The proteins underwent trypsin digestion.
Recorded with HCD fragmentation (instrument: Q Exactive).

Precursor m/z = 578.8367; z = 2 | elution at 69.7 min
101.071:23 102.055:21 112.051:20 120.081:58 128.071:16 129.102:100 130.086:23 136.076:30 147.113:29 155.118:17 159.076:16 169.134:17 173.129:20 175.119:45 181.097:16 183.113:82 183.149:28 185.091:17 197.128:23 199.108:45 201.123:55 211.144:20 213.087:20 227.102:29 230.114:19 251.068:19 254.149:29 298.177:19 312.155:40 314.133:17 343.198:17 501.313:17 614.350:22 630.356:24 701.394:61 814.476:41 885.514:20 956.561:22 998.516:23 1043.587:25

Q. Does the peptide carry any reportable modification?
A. Negative.

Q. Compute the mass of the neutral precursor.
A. Take the m/z, subtract 1.00728, multiply what remains by 2, and you get 1155.659 Da.

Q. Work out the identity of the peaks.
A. 175.119 [y1 +R] | 501.313 [y4 +VVQ] | 630.356 [y5 +E] | 701.394 [y6 +A] | 814.476 [y7 +L] | 885.514 [y8 +A] | 956.561 [y9 +A] | 1043.587 [y10 +S] | 201.123 [b2 +IS] | 343.198 [b4 +AA] | 183.113 [b2-H2O] | 254.149 [b3-H2O] | 173.129 [a2] | 230.114 [int. SAA] | 101.071 [imm. Q] | 102.055 [imm. E]

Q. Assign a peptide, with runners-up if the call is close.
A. ISAALAEVVQR (99%)